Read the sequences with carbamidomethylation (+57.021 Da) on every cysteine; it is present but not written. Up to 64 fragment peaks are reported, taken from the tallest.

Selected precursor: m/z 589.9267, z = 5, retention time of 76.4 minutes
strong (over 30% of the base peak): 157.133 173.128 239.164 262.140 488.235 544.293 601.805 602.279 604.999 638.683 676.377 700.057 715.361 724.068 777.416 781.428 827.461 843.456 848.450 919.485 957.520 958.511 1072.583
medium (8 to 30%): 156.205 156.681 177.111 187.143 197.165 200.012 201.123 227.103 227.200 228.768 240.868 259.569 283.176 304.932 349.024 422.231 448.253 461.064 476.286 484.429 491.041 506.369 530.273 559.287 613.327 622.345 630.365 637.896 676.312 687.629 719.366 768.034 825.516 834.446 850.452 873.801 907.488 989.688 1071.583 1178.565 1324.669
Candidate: SLKFATEAAITILRIDDMIKLNPEDK
Assignment confidence: near certain, 99%
Next best: none found
PTMs: none
Chemical formula: C131H221N33O41S
Calculated mass: 2944.5943 Da
Mass error: +0.9 ppm
Bond coverage: 15 of 25
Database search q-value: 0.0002
Measured neutral mass: 2944.597 Da
Residues the ladder does not order: S1-L2, K3-F4, A5-E7, L13-D16, M18-I19, P23-E24, D25-K26
Marked peaks:
- a2, 173.128
- b2, 201.123
- int PE, 227.103
- y2, 262.140
- y7^2, 422.231
- int KFAT, 448.253
- b4, 476.286
- y4, 488.235
- y9^2, 544.293
- y10^2, 601.805
- y5, 602.279
- y15^3, 604.999
- b6-18, 630.365
- y16^3, 638.683
- y17^3, 676.377
- y18^3, 700.057
- y6, 715.361
- b7, 777.416
- y7, 843.456
- b8, 848.450
- y14^2, 850.452
- b9, 919.485
- y16^2, 957.520

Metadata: Organism(s): Drosophila melanogaster. Recorded for this sample: material: ovary; extract: streptavidin-enriched biotinylated peptides. Peptides were produced with trypsin as the protease. The fragmentation method was HCD, and the measurements were made on Orbitrap Eclipse.